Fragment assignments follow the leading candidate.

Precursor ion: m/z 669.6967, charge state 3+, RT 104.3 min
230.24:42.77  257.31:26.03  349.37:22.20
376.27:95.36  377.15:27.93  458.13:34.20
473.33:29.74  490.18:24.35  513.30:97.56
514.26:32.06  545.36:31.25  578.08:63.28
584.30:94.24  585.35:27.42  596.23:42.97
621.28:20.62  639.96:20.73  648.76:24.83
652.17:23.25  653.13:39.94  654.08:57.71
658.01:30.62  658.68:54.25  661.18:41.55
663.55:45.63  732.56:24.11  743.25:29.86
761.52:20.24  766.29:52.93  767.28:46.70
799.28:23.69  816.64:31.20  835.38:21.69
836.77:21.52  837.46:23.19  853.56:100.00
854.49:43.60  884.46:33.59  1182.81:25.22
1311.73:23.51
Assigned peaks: 257.31 [y2^2+], 349.37 [y4^2+], 376.27 [y1], 377.15 [y1 isotope], 513.30 [y2], 514.26 [y2 isotope], 578.08 [y8^2+], 584.30 [y3], 585.35 [y3 isotope], 621.28 [y9^2+], 653.13 [b3], 663.55 [p-18^3+], 766.29 [b4], 816.64 [b12^2+], 835.38 [b5-18], 853.56 [b5], 854.49 [b5 isotope]
Proposed peptide: (+229.16)-EFFISPC(+57.02)AEIAHK(+229.16) (high)
PTMs: a TMT 6/10/11-plex tag on the N-terminus, carbamidomethylation on C7 and a TMT 6/10/11-plex tag on K13; Formula: C87[13C]8H145N19[15N]2O24S; Share of listed intensity explained: 54%; Backbone bonds with an ion: 7 of 12; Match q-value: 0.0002; Protein: Phosphatidylinositol phosphate kinase (PAPYR_7422, A0ABQ8UEF2); Position in protein: 1543-1555; Taxon: Paratrimastix pyriformis; Neutral mass: 2006.068 Da; Stretches of unproven order: E1-F3, P6-E9

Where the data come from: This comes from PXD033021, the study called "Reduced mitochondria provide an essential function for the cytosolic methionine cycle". The sample is from Paratrimastix pyriformis. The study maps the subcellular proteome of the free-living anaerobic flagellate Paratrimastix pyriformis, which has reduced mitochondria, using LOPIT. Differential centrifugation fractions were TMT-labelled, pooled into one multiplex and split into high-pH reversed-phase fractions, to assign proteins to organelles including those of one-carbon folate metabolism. Sample conditions: material: cells; tmt channels: differential centrifugation subcellular fractions (LOPIT). The proteins underwent trypsin digestion. Fragmentation by CID; spectra measured on Orbitrap Fusion. Fragment m/z values are accurate only to about 0.5.